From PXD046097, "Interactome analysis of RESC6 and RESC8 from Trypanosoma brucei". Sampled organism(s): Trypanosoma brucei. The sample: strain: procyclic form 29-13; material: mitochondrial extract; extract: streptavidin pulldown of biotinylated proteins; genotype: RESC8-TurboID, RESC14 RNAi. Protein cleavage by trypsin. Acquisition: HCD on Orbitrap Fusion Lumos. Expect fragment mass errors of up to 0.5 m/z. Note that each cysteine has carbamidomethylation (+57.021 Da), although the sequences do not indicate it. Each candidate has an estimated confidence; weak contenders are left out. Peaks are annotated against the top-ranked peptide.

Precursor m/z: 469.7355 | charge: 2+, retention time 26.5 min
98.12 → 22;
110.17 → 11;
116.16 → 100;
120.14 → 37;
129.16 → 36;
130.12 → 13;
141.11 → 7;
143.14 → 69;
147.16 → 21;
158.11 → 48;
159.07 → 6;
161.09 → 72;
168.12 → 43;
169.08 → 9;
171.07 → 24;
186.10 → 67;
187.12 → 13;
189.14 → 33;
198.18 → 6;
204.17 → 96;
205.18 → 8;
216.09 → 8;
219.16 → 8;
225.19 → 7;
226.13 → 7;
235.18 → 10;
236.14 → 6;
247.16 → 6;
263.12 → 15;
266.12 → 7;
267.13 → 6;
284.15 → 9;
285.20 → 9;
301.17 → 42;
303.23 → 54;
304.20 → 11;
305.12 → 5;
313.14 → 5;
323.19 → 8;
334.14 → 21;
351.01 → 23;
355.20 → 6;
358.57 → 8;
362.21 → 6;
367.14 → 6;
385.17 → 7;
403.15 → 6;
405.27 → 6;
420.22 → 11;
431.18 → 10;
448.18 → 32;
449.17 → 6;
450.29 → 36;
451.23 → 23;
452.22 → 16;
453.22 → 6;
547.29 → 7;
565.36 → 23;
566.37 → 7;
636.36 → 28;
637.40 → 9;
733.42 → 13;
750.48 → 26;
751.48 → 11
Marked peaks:
  147.16 y(1) +K
  204.17 y(2) +G
  303.23 y(3) +V
  450.29 y(4) +F
  565.36 y(5) +D
  636.36 y(6) +A
  750.48 y(7) +N
  189.14 b(2) +ST
  129.16 y(1)-H2O
  186.10 y(2)-H2O
  547.29 y(5)-H2O
  733.42 y(7)-NH3
  171.07 b(2)-H2O
  161.09 a(2)
  120.14 F immonium
  566.37 y(5) M+1
  637.40 y(6) M+1
  751.48 y(7) M+1
Likeliest peptide: STNADFVGK, near certain
PTMs: none
Chemical formula: C40H63N11O15
Precursor mass error: +6.3 ppm
Bond coverage: 7 of 8
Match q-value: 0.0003
Protein match: RNA-editing substrate-binding complex 8 protein HEAT repeats domain-containing protein (Tb10.6k15.0150, Q389W4)
Residues: 166-174
Organism: Trypanosoma brucei
Observed mass: 937.456 Da
Residues whose order the peaks leave open: S1-T2